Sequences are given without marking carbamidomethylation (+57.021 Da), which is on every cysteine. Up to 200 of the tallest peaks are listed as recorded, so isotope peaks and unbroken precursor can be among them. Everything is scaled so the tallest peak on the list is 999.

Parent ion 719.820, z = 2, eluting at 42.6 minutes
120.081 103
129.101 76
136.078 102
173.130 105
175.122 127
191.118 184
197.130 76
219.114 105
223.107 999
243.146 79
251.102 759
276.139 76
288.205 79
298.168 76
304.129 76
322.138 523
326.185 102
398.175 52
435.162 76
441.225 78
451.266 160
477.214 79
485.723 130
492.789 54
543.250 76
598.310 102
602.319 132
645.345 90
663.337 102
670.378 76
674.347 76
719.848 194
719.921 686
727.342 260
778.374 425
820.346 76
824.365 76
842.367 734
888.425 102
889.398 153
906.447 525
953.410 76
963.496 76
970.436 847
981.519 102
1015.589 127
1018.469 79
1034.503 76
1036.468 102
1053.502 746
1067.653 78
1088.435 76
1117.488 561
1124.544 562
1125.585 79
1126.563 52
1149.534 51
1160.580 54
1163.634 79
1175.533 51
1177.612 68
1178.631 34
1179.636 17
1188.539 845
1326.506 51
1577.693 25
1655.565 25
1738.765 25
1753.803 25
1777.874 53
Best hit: SYAFQDEM(ox)YIR
Estimated confidence: 99%
Modified residues: oxidation on M8
Matched intensity: 66%
Order not shown by the fragments: S1-Y2
Peak assignments: 120.08 (F immonium); 136.08 (Y immonium); 175.12 (y1); 191.12 (internal AF-CO); 219.11 (internal AF); 223.11 (a2); 251.10 (b2); 288.21 (y2); 304.13 (b3-H2O); 322.14 (b3); 451.27 (y3); 477.21 (y7-NH3^2); 485.72 (y7^2); 598.31 (y4); 727.34 (y5); 778.37 (y6-CH4SO); 824.37 (y6-H2O); 842.37 (y6); 953.41 (y7-NH3); 970.44 (y7); 1053.50 (y8-CH4SO); 1117.49 (y8); 1124.54 (y9-CH4SO); 1188.54 (y9)

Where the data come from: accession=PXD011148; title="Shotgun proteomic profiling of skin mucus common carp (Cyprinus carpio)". The analysed material came from Cyprinus carpio. Sample conditions: material: skin mucus; treatment: Ichthyophthirius multifiliis exposure by cohabitation; time: 1 day post-exposure; group: exposed 1 day. Digestion was done with trypsin. Spectra from TripleTOF 5600.